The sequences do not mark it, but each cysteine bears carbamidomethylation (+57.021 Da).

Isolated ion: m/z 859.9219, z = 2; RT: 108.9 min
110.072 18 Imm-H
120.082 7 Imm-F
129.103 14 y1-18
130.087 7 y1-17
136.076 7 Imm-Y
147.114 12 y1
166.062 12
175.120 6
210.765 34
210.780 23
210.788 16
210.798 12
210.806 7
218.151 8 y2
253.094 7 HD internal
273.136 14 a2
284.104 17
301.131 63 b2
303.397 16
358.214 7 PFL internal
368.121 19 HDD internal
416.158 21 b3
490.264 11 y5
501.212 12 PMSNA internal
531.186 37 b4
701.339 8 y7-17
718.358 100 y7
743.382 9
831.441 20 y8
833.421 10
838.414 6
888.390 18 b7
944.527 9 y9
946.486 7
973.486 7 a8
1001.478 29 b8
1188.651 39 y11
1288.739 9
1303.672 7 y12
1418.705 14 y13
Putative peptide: YHDDPFLIPMSNAAK
Chance of being right: 99%
PTMs: none
Molecular formula: C78H115N19O23S
Theoretical neutral mass: 1717.8134 Da
Intensity explained: 74%
Bond coverage: 9 of 14
Neutral mass: 1717.829 Da

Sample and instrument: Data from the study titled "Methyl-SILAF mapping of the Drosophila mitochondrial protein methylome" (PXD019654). The sample under study is from Drosophila melanogaster. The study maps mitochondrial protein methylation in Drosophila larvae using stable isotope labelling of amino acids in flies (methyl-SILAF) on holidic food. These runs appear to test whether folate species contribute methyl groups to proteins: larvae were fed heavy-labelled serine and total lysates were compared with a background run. Digestion protease: trypsin. The fragmentation method was HCD.